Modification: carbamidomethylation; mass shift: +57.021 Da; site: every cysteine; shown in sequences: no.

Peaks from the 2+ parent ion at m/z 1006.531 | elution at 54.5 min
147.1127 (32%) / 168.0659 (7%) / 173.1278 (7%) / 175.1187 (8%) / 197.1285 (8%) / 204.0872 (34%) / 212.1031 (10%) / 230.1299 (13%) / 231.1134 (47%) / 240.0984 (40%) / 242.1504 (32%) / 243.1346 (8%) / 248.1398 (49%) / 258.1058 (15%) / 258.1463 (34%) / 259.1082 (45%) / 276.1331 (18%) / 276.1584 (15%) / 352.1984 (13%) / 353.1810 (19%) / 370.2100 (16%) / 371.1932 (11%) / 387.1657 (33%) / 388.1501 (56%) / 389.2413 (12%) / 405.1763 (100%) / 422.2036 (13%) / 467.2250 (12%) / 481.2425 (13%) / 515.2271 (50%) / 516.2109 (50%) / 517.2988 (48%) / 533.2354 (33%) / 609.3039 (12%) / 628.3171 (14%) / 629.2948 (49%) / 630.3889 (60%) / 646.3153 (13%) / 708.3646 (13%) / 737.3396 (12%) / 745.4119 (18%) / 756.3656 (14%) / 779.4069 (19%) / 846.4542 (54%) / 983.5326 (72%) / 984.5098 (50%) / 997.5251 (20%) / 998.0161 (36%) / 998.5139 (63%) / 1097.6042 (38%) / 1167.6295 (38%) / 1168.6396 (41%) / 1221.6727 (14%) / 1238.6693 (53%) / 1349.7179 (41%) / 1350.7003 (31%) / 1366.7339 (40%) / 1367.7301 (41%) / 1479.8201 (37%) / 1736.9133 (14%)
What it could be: {"QFEQLQAAIHTDLGALEK": "firm"}
Modified residues: none | Molecular formula: C89H142N24O29 | Calculated monoisotopic mass: 2011.0375 Da | Explained intensity: 78% | Cleavages seen: 14 of 17 | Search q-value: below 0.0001
What each peak is: y1 at 147.1127 | y2 at 276.1584 | y3 at 389.2413 | y5 at 517.2988 | y6 at 630.3889 | y7 at 745.4119 | y8 at 846.4542 | y9 at 983.5326 | y11 at 1167.6295 | y12 at 1238.6693 | y13 at 1366.7339 | y14 at 1479.8201 | b2 at 276.1331 | b3 at 405.1763 | b4 at 533.2354 | b5 at 646.3153 | b16 at 1736.9133 | y2-H2O at 258.1463 | y13-NH3 at 1349.7179 | b2-NH3 at 259.1082 | b3-H2O at 387.1657 | b3-NH3 at 388.1501 | b4-H2O at 515.2271 | b4-NH3 at 516.2109 | b5-H2O at 628.3171 | b5-NH3 at 629.2948 | b6-H2O at 756.3656 | a2 at 248.1398 | p-H2O++ at 997.5251 | p-NH3++ at 998.0161 | internal-QL at 242.1504 | internal-LE at 243.1346 | internal-IHT at 352.1984 | internal-EQL-H2O at 353.1810 | internal-QLQ at 370.2100 | internal-EQL at 371.1932 | internal-IHTD at 467.2250 | p-NH3++ isotope at 998.5139 | y11 isotope at 1168.6396 | y13 isotope at 1367.7301

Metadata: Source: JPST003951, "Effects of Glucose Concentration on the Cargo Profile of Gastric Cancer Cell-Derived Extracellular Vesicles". Sample: Mus musculus. Sample details: strain: GAN-KP gastric cancer cells; material: extracellular vesicles from conditioned medium. The protein sample was treated with trypsin for digestion. Instrument for these spectra: Q Exactive.